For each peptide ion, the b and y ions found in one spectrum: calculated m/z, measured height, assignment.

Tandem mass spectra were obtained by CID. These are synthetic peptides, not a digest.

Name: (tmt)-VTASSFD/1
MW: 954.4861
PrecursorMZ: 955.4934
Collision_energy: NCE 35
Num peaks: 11
281.113 1 y2
329.239 30 b1
368.145 1 y3
430.286 40 b2
455.177 5 y4
501.323 52 b3
526.214 3 y5
588.355 74 b4
627.262 19 y6
675.387 91 b5
822.456 100 b6

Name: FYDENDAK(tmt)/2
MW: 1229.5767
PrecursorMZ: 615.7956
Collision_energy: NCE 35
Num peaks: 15
311.139 27 b2
376.276 100 y1
403.216 12 y5^2
426.166 27 b3
447.313 100 y2
460.730 27 y6^2
542.261 38 y7^2
555.209 50 b4
562.340 85 y3
669.251 19 b5
676.383 54 y4
784.278 38 b6
805.425 27 y5
855.316 19 b7
920.452 100 y6

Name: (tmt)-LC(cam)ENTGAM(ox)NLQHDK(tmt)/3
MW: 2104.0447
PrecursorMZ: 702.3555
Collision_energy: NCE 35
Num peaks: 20
314.684 33 y3^2
376.276 58 y1
491.303 58 y2
492.277 25 y6^2
565.795 8 y7^2
628.362 100 y3
629.824 33 y9^2
632.328 8 b3
746.370 17 b4
756.420 42 y4
807.882 17 b12^2
847.418 17 b5
865.395 33 b13^2
869.504 8 y5
881.906 8 y13^2
904.440 17 b6
975.477 75 b7
983.547 8 y6
1122.512 8 b8
1236.555 8 b9

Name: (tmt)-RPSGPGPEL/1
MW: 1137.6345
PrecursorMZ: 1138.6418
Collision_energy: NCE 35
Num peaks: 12
358.197 2 y3
386.271 16 b1
415.219 1 y4
512.271 10 y5
569.293 9 y6
570.356 3 b3
627.378 10 b4
724.430 2 b5
753.378 44 y8
781.452 11 b6
878.505 7 b7
1007.547 100 b8

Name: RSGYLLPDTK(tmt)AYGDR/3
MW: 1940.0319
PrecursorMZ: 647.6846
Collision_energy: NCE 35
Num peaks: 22
469.766 2 y6^2
502.264 1 b9^2
510.231 2 y4
520.290 100 y7^2
577.309 6 b5
577.804 2 y8^2
581.268 4 y5
626.330 27 y9^2
680.893 7 b10^2
682.872 4 y10^2
690.393 7 b6
716.411 8 b11^2
739.414 2 y11^2
787.446 2 b7
797.943 11 b12^2
820.946 1 y12^2
826.454 4 b13^2
849.457 5 y13^2
883.967 85 b14^2
892.973 45 y14^2
902.473 40 b8
1251.653 3 y9

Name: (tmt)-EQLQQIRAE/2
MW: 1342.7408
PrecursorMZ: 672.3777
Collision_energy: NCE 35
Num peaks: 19
219.098 3 y2
359.213 36 b1
372.704 1 y6^2
375.199 12 y3
429.246 3 y7^2
487.271 55 b2
488.283 24 y4
493.275 2 y8^2
563.333 100 b7^2
598.851 35 b8^2
600.355 54 b3
616.341 28 y5
728.414 64 b4
744.400 25 y6
856.473 78 b5
857.484 62 y7
969.557 40 b6
985.543 47 y8
1196.695 2 b8

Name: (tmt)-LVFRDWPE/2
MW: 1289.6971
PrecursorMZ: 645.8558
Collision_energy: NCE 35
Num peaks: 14
245.113 13 y2
343.254 10 b1
373.250 7 b4^2
431.193 100 y3
442.323 8 b2
523.803 23 b6^2
572.329 13 b7^2
589.391 16 b3
702.321 3 y5
745.492 1 b4
849.389 9 y6
860.519 21 b5
948.457 17 y7
1046.599 5 b6

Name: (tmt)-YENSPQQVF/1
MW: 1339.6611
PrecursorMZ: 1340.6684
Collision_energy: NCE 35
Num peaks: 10
393.234 2 b1
522.276 10 b2
618.325 3 y5
636.319 14 b3
705.357 4 y6
723.351 36 b4
820.404 2 b5
948.462 16 b6
1076.521 71 b7
1175.589 100 b8